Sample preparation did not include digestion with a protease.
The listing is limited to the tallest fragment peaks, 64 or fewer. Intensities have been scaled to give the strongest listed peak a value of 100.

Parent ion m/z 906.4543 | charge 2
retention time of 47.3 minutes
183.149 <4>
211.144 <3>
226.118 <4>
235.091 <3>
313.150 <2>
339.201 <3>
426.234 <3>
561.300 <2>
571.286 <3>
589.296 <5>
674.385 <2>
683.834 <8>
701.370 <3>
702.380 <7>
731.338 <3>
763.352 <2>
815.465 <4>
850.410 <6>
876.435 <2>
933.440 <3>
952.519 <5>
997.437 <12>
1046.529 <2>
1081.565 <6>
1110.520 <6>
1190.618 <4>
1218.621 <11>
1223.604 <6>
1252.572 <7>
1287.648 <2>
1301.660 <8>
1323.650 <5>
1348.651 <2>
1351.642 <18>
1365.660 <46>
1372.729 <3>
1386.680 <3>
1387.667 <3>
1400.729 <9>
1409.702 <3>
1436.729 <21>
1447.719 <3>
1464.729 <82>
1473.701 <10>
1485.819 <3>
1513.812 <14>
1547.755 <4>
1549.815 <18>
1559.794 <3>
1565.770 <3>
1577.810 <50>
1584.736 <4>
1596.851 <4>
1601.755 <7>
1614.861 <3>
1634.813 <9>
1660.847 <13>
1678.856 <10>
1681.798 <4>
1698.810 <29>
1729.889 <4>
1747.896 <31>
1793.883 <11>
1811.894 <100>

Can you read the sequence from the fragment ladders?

Neutral mass 1810.894 Da (precursor m/z 906.4543, 2+).

The y-ion series, read from the C-terminus, with a start of 19.018 (water plus a proton):
y2 235.091: +216.073 = a gap that fits D + T, or E + S (order open)
y ion 731.338: +496.247 = a gap that this step does not resolve
y ion 997.437: +266.099 = a gap that fits E + H (order open)
y ion 1110.520: +113.083 = L/I
y ion 1223.604: +113.084 = L/I
y ion 1386.680: +163.076 = Y
y ion 1473.701: +87.021 = S
y ion 1601.755: +128.054 = Q
y ion 1698.810: +97.055 = P
Going from the last y ion to the whole peptide (MH+): 113.09 = L/I

Start at 1.007 (a proton) and follow the b series from the N-terminus:
b2 211.144: +210.137 = a gap that fits L/I + P (order open)
b3 339.201: +128.057 = Q
b4 426.234: +87.033 = S
b5 589.296: +163.062 = Y
b6 702.380: +113.084 = L/I
b7 815.465: +113.085 = L/I
b8 952.519: +137.054 = H
b9 1081.565: +129.046 = E
b10 1218.621: +137.056 = H
b11 1365.660: +147.039 = M(+15.99)
b12 1464.729: +99.069 = V
b13 1577.810: +113.081 = L/I
b14 1678.856: +101.046 = T
Subtracting water and the last b ion from MH+: 115.03 = D

The sequence assigned to this spectrum is LPQSYLIHEHM(+15.99)VITD, and its computed mass is 1810.892 Da. These steps cannot tell L from I.

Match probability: 99%
Annotation: y2 (235.091), y6 (731.338), y8 (997.437), y9 (1110.520), y10 (1223.604), y11 (1386.680), y12 (1473.701), y13 (1601.755), y14 (1698.810), b2 (211.144), b3 (339.201), b4 (426.234), b5 (589.296), b6 (702.380), b7 (815.465), b8 (952.519), b9 (1081.565), b10 (1218.621), b11 (1365.660), b12 (1464.729), b13 (1577.810), b14 (1678.856), y8-CH4SO (933.440), y9-CH4SO (1046.529), y12-CH4SO (1409.702), y13-NH3 (1584.736), y14-CH4SO (1634.813), y14-NH3 (1681.798), b5-H2O (571.286), b11-CH4SO (1301.660), b12-CH4SO (1400.729), b13-CH4SO (1513.812), b13-H2O (1559.794), b14-CH4SO (1614.861), b14-H2O (1660.847), a2 (183.149), a5 (561.300), a6 (674.385), a12 (1436.729), a13 (1549.815), precursor (1811.894), internal PQ (226.118), internal PQS (313.150)